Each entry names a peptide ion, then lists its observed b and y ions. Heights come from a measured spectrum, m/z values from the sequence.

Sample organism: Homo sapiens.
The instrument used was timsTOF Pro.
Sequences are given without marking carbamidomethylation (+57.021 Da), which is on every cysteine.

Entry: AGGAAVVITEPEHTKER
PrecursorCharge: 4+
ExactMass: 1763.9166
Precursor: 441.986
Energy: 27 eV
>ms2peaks
257.124 <84> b4
328.162 <49> b5
427.230 <57> b6
448.733 <100> y7 2+
533.304 <36> y4
563.778 <64> y9 2+
670.363 <36> y5
799.406 <40> y6
896.458 <84> y7

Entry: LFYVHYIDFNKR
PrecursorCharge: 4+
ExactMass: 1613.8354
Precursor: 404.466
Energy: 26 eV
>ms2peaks
303.214 <43> y2
417.257 <49> y3
523.292 <40> b4
546.783 <65> y8 2+
564.325 <100> y4
679.352 <24> y5
792.436 <54> y6
955.500 <64> y7

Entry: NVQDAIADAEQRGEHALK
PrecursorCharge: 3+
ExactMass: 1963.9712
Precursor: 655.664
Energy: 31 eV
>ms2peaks
214.119 <45> b2
260.197 <8> y2
342.177 <22> b3
405.733 <37> y7 2+
457.204 <29> b4
468.293 <100> y4
528.241 <19> b5
569.802 <40> y10 2+
627.315 <39> y11 2+
641.325 <21> b6
662.834 <28> y12 2+
712.362 <26> b7
719.376 <47> y13 2+
754.894 <39> y14 2+
810.458 <21> y7
812.408 <49> y15 2+
876.437 <55> y16 2+
938.517 <10> y8

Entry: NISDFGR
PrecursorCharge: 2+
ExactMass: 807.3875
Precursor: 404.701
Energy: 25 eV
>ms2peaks
232.140 <10> y2
379.209 <67> y3
494.236 <36> y4
577.262 <32> b5
581.268 <100> y5
694.352 <64> y6

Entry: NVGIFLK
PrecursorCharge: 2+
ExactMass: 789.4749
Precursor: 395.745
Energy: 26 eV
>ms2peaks
271.140 <52> b3
407.265 <68> y3
520.349 <41> y4
577.371 <100> y5
676.439 <39> y6

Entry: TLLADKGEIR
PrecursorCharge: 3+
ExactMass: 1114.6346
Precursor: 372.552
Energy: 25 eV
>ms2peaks
288.203 <25> y2
359.198 <49> y6 2+
394.717 <35> y7 2+
417.246 <36> y3
451.259 <33> y8 2+
474.267 <100> y4
602.362 <37> y5
717.389 <89> y6
788.426 <52> y7

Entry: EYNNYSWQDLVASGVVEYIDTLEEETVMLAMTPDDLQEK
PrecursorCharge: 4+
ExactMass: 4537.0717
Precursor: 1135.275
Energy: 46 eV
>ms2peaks
684.262 <100> b5
771.294 <92> b6
945.452 <79> y8
1147.530 <52> y10
1412.612 <62> b11
1563.741 <78> y28 2+

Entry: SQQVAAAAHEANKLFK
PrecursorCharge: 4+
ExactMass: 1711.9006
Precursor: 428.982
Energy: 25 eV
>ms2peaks
294.181 <71> y2
407.265 <51> y3
443.225 <100> b4
493.775 <67> y8 2+
535.360 <79> y4
564.812 <69> y10 2+
600.330 <50> y11 2+
720.440 <37> y6
864.432 <53> b9
986.542 <8> y8

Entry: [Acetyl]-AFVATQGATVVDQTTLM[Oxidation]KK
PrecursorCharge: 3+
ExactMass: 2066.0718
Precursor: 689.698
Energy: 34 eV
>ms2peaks
261.123 <46> b2
275.208 <39> y2
360.192 <94> b3
369.215 <53> y6 2+
422.243 <38> y3
431.229 <37> b4
433.244 <53> y7 2+
490.758 <100> y8 2+
532.277 <32> b5
535.327 <35> y4
540.292 <36> y9 2+
636.375 <32> y5
640.350 <46> y11 2+
660.335 <24> b6
704.379 <49> y13 2+
737.423 <53> y6
768.409 <68> y14 2+
788.394 <26> b8
818.932 <48> y15 2+
854.451 <49> y16 2+
865.481 <4> y7
903.985 <27> y17 2+
977.519 <50> y18 2+
980.508 <57> y8
1079.577 <28> y9
1178.645 <9> y10
1279.693 <24> y11
1407.751 <17> y13

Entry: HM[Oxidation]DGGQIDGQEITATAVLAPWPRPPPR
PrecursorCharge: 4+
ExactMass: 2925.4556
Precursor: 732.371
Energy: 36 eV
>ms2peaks
285.102 <27> b2
321.619 <62> b6 2+
369.224 <57> y3
464.185 <25> b9 2+
466.277 <46> y4
501.785 <38> y8 2+
514.171 <59> b5
528.214 <48> b10 2+
537.304 <65> y9 2+
592.735 <52> b11 2+
593.846 <59> y10 2+
642.230 <76> b6
643.380 <46> y11 2+
678.899 <28> y12 2+
699.801 <33> b13 2+
719.431 <34> y6
729.422 <27> y13 2+
735.320 <43> b14 2+
755.314 <44> b7
764.941 <77> y14 2+
815.465 <100> y15 2+
870.341 <19> b8
872.007 <45> y16 2+
927.362 <17> b9
936.528 <10> y17 2+
1000.557 <57> y18 2+
1002.563 <49> y8
1029.068 <31> y19 2+
1055.421 <34> b10
1073.600 <32> y9
1184.464 <23> b11
1297.548 <39> b12

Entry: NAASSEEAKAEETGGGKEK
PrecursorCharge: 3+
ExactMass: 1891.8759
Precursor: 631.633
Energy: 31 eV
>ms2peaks
257.124 <36> b3
338.685 <35> y7 2+
344.156 <29> b4
403.206 <55> y8 2+
461.272 <32> y4
467.727 <29> y9 2+
567.293 <25> y11 2+
575.315 <54> y6
602.812 <31> y12 2+
609.268 <4> b12 2+
659.792 <37> b13 2+
667.333 <11> y13 2+
676.362 <20> y7
731.855 <23> y14 2+
775.371 <28> y15 2+
805.405 <24> y8
818.887 <82> y16 2+
854.405 <100> y17 2+
889.924 <30> y18 2+
934.448 <22> y9
1005.485 <14> y10
1088.485 <17> b11
1133.580 <14> y11

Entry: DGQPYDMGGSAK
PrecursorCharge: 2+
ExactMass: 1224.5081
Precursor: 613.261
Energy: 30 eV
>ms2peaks
301.114 <23> b3
362.203 <25> y4
398.167 <11> b4
419.225 <30> y5
550.265 <21> y6
665.292 <24> y7
807.298 <13> b7
828.356 <17> y8
925.408 <100> y9